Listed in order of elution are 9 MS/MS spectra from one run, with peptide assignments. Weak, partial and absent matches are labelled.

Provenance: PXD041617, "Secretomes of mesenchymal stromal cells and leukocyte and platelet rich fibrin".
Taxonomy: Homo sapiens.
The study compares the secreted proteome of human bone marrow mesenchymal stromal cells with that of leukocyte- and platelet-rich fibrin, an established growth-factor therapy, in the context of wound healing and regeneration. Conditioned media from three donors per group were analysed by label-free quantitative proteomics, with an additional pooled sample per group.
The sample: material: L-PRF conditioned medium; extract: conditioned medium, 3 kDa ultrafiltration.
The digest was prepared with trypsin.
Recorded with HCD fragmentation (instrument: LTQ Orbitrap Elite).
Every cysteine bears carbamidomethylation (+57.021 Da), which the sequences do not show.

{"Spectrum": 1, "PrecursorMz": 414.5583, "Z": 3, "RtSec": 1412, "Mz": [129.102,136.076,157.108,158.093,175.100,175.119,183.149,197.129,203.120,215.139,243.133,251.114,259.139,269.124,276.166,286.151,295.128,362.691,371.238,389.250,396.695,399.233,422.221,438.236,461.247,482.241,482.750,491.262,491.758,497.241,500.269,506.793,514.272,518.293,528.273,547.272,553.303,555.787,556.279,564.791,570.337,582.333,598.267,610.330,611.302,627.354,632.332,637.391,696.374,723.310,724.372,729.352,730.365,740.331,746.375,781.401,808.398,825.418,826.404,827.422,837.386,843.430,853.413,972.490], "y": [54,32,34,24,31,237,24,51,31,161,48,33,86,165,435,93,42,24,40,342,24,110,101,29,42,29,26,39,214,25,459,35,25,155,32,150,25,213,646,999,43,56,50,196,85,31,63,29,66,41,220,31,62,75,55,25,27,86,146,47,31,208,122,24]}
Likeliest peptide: LERPGGNEITR
Confidence in the match: 0.99
Matched intensity: 80% | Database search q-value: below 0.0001 | Source protein: Fibrinogen alpha chain (FGA, P02671) | Termini: one end was not made by the enzyme | Order not shown by the fragments: none
Annotated peaks: y10^2 (564.791), y10-NH3^2 (556.279), y9^2 (500.269), y2 (276.166), y3 (389.250), y1 (175.119), b7 (724.372), y9-NH3^2 (491.758), y10-H2O^2 (555.787), y8 (843.430), b6 (610.330), a2 (215.139), y4 (518.293), y8-NH3 (826.404), b8 (853.413), b3 (399.233), y8^2 (422.221), int(ER) (286.151), y2-NH3 (259.139), y8-H2O (825.418), a7 (696.374), y5 (632.332), a6 (582.333), y7 (746.375), b2 (243.133), a3 (371.238), y9-H2O^2 (491.262), y1-H2O (157.108), y7-NH3 (729.352), b5 (553.303), y1-NH3 (158.093), b7^2 (362.691)

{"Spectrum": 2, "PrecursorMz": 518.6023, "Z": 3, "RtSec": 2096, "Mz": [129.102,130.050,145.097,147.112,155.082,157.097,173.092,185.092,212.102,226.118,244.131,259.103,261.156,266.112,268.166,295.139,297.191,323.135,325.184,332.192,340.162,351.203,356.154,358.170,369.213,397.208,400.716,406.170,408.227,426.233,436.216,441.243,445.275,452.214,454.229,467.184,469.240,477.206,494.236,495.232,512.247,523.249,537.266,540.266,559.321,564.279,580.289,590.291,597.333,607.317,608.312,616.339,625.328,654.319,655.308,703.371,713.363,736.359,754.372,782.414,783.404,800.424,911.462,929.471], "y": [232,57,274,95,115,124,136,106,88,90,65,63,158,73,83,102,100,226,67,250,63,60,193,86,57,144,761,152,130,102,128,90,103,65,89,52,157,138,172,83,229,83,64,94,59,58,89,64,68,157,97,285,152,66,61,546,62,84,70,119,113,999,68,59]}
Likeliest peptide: TAQGPGLEPSGNIANK
Confidence in the match: 0.99
Matched intensity: 72% | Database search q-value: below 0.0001 | Source protein: Filamin-A (FLNA, P21333) | Termini: one end was not made by the enzyme | Order not shown by the fragments: T1-A2, Q3-G4, P5-G6
Annotated peaks: y8 (800.424), y8^2 (400.716), y7 (703.371), y6 (616.339), a2 (145.097), y3 (332.192), y1-H2O (129.102), b6 (512.247), int(PSGN) (356.154), b6-H2O (494.236), y2 (261.156), b7-H2O (607.317), int(PSGNI) (469.240), b7 (625.328), int(PGLE) (397.208), b2 (173.092), int(PS-CO) (157.097), y8-H2O (782.414), b2-H2O (155.082), y8-NH3 (783.404), int(PS) (185.092), y4 (445.275), y1 (147.112), int(GPG) (212.102), b4 (358.170), b8-H2O (736.359), int(PGL) (268.166), b8 (754.372), a7 (597.333), y9-H2O (911.462), int(GPGL) (325.184), y2-NH3 (244.131), int(SGN) (259.103), b4-H2O (340.162), y5 (559.321), y9 (929.471)

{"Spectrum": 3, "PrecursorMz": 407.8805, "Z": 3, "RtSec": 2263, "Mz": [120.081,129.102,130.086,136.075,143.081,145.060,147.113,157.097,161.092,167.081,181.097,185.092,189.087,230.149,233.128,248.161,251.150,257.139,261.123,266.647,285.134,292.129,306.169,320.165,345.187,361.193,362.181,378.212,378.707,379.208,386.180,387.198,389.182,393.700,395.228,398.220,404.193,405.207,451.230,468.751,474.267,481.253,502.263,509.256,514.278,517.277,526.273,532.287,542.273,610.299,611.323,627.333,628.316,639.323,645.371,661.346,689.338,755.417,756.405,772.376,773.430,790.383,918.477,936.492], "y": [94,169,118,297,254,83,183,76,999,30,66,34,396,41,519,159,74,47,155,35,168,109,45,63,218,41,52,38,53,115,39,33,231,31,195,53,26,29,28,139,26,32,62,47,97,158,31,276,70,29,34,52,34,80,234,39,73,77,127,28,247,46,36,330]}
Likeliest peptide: TSPYQIHFTK
Confidence in the match: 0.99
Matched intensity: 85% | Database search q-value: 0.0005 | Termini: one end was not made by the enzyme | Order not shown by the fragments: T1-S2
Annotated peaks: a2 (161.092), int(PY-CO) (233.128), b2 (189.087), y7 (936.492), immonium Y (136.075), y4 (532.287), y6 (773.430), y5 (645.371), int(PYQ) (389.182), y8^3 (345.187), y3 (395.228), y1 (147.113), y1-H2O (129.102), int(HF) (285.134), y2 (248.161), y8^2 (517.277), int(PY) (261.123), y7^2 (468.751), y6-NH3 (756.405), y1-NH3 (130.086), int(QIH) (379.208), int(YQ) (292.129), y4-H2O (514.278), immonium F (120.081), int(PYQIH) (639.323), y6-H2O (755.417), int(SP-CO) (157.097), int(IH) (251.150), int(YQIH) (542.273), int(PYQI) (502.263), y6-NH3^2 (378.707), int(IHF) (398.220), int(HF-CO) (257.139), y2-H2O (230.149), int(HFT) (386.180), y6-H2O^2 (378.212), y7-H2O (918.477), y4^2 (266.647), int(SP) (185.092), int(QIHF) (526.273), int(SP-H2O) (167.081)

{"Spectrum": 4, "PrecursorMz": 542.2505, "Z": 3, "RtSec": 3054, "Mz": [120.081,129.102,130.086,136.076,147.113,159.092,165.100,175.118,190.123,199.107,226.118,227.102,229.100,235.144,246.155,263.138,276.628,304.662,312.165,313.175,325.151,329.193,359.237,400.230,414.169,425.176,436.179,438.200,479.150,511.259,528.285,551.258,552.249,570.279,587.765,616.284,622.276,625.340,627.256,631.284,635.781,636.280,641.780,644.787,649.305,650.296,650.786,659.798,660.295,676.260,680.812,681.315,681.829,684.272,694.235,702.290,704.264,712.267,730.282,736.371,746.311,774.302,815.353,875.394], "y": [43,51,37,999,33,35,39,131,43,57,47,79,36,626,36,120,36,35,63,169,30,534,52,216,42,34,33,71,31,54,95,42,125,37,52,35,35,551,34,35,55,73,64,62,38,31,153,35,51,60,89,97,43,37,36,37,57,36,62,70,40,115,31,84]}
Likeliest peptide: YVTSAPMPEPQAPGR with an aluminium ion in place of three protons (+23.958 Da); the site is not settled
Confidence in the match: 0.90
Annotated peaks: immonium Y (136.076), a2 (235.144), y6 (625.340), y3 (329.193), y4 (400.230), y6^2 (313.175), y1 (175.118), y10^2 (552.249), b2 (263.138), y5 (528.285), y8 (875.394), y8^2 (438.200), y3-NH3 (312.165), int(PMPE[+23.9581]PQ) (704.264), y5-NH3 (511.259), y11^2 (587.765), int(PQ) (226.118), y3^2 (165.100), int(PM) (229.100), y6-NH3^2 (304.662), y12-H2O^2 (622.276), y12^2 (631.284), int(PMPE[+23.9581]) (479.150)

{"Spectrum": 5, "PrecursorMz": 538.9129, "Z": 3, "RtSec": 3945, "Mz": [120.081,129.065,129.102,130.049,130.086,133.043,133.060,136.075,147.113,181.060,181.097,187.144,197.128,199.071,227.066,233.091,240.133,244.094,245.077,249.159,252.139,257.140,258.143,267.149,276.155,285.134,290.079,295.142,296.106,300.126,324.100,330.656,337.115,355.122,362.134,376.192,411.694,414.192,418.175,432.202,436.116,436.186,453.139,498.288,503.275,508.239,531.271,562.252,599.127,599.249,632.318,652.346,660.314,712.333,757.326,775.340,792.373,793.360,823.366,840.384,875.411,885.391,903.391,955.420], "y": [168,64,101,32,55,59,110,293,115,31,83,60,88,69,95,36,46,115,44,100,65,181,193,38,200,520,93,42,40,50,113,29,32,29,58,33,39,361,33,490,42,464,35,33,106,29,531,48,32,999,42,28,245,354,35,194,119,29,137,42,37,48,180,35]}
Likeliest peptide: HFFVEDQIYCEK
Confidence in the match: 0.99
Matched intensity: 83% | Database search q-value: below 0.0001 | Source protein: PDZ and LIM domain protein 1 (PDLIM1, O00151) | Termini: one end was not made by the enzyme | Order not shown by the fragments: H1-F2
Annotated peaks: y4 (599.249), b4 (531.271), b2 (285.134), b3 (432.202), y3 (436.186), b3-H2O (414.192), y5 (712.333), immonium Y (136.075), b5 (660.314), y2 (276.155), b6 (775.340), y2-H2O (258.143), a2 (257.140), b7 (903.391), immonium F (120.081), y6-NH3 (823.366), int(DQ) (244.094), y1 (147.113), int(YC) (324.100), a4 (503.275), y1-H2O (129.102), int(ED-H2O) (227.066), int(CE) (290.079), immonium C(cam) (133.043), y1-NH3 (130.086), y4^2 (300.126), b7-H2O (885.391), int(ED) (245.077), a5 (632.318), y6 (840.384), int(FF) (295.142), int(YC-CO) (296.106), y6-H2O^2 (411.694), int(FF-CO) (267.149), b6-H2O (757.326), y7 (955.420), y3-H2O (418.175)

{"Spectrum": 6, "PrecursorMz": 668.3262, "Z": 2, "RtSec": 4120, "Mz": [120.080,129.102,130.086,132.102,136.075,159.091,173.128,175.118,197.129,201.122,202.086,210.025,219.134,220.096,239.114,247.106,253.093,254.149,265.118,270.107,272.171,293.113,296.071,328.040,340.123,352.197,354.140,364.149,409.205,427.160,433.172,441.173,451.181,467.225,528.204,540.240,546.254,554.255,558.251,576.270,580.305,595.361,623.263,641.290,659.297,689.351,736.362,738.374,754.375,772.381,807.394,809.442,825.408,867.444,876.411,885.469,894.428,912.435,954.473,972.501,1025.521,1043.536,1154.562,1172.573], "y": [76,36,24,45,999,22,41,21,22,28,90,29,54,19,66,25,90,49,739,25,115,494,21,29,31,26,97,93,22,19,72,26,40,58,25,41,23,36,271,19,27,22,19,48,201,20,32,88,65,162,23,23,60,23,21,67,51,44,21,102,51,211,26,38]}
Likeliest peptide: YEASILTHDSSI
Confidence in the match: 0.99
Matched intensity: 78% | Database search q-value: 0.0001 | Source protein: Fibrinogen gamma chain (FGG, P02679) | Termini: one end was not made by the enzyme | Order not shown by the fragments: H8-S10
Annotated peaks: immonium Y (136.075), a2 (265.118), b2 (293.113), y5 (558.251), y10 (1043.536), y6 (659.297), y7 (772.381), y9 (972.501), int(THD) (354.140), b3 (364.149), int(HD) (253.093), b4-H2O (433.172), y8 (885.469), int(TH) (239.114), y7-H2O (754.375), int(LTHD) (467.225), y2 (219.134), y10-H2O (1025.521), y6-H2O (641.290), y1 (132.102), y5-H2O (540.240), b4 (451.181), y11 (1172.573), int(HDS) (340.123), y2-H2O (201.122), int(THDS) (441.173), int(LTH) (352.197), y11-H2O (1154.562), b5-H2O (546.254), int(HDSS) (427.160)

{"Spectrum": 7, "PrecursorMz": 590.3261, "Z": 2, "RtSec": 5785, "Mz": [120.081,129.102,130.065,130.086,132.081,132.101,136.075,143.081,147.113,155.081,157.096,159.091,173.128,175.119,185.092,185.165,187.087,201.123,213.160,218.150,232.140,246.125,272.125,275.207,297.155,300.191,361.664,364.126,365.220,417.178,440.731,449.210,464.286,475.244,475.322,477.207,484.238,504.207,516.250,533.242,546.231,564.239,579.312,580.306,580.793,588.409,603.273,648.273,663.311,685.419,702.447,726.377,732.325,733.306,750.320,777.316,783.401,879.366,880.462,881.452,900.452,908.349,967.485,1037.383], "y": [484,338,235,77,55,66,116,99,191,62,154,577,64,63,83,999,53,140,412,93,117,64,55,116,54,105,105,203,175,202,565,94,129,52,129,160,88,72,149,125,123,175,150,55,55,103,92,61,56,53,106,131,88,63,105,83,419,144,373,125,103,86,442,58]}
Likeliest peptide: VISPGFDVFAK
Confidence in the match: 0.99
Matched intensity: 56% | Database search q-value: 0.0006 | Source protein: Complement C2 (C2, P06681) | Termini: one end was not made by the enzyme | Order not shown by the fragments: V1-I2
Annotated peaks: a2 (185.165), y8^2 (440.731), immonium F (120.081), y9 (967.485), y7 (783.401), b2 (213.160), y8 (880.462), y1-H2O (129.102), int(PGFD) (417.178), y1 (147.113), y3 (365.220), int(SP-CO) (157.096), y5 (579.312), y2-NH3 (201.123), y6 (726.377), y4 (464.286), b3 (300.191), y2 (218.150), int(SP) (185.092), y1-NH3 (130.086), int(PG) (155.081), int(PGFDVF) (663.311), y9-H2O^2 (475.244)

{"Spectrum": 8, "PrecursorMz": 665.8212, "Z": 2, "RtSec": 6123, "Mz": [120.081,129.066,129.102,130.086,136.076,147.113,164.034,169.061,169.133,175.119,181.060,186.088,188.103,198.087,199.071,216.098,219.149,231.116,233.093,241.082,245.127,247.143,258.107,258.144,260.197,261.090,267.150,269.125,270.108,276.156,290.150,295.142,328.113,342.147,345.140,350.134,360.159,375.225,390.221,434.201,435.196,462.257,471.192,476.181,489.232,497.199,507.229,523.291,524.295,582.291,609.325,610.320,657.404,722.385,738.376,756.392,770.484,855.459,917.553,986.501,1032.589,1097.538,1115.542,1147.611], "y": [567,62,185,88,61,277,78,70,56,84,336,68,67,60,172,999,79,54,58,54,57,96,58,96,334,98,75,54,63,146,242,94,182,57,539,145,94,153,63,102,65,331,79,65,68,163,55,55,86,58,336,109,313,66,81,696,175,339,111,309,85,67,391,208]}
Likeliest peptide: SQEMVFFSDLK
Confidence in the match: 0.99
Matched intensity: 70% | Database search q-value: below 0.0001 | Source protein: Thrombospondin-1 (THBS1, P07996) | Termini: one end was not made by the enzyme | Order not shown by the fragments: S1-Q2
Annotated peaks: b2 (216.098), y6 (756.392), immonium F (120.081), b3 (345.140), y9 (1115.542), y7 (855.459), y5 (609.325), y2 (260.197), y4 (462.257), y8 (986.501), y1 (147.113), y1-H2O (129.102), b3-NH3 (328.113), b2-NH3 (199.071), int(FFSD) (497.199), y3 (375.225), int(FSD) (350.134), int(EM) (261.090), int(VF) (247.143), int(EMV) (360.159), int(FF) (295.142), y1-NH3 (130.086), y6-H2O (738.376), int(VF-CO) (219.149), int(FF-CO) (267.150), y9-H2O (1097.538), a2 (188.103), b4 (476.181), b2-H2O (198.087), int(QE) (258.107), int(EM-CO) (233.093), int(EMV-H2O) (342.147), int(EMVF) (507.229), int(MV) (231.116)

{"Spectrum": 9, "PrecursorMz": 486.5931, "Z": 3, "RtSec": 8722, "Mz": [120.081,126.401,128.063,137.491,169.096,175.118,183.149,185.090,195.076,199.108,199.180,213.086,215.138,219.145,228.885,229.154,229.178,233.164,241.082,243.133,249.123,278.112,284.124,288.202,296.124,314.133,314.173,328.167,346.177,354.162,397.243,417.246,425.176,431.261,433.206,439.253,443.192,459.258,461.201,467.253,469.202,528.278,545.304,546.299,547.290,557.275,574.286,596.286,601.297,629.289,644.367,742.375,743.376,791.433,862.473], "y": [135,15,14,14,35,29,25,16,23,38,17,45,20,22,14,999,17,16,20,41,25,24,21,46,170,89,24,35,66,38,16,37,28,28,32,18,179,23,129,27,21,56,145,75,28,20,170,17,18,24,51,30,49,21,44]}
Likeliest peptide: [-18.0106]-EEIIEAFVQELR
Confidence in the match: 0.70
Annotated peaks: y4 (545.304), immonium F (120.081), y4-NH3 (528.278), y5 (644.367), y2 (288.202), a2 (213.086), y7 (862.473), b3 (354.162), y3 (417.246), y1 (175.118), b4 (467.253), y5-NH3^2 (314.173), y6 (791.433), b2 (241.082), a4 (439.253), b5 (596.286)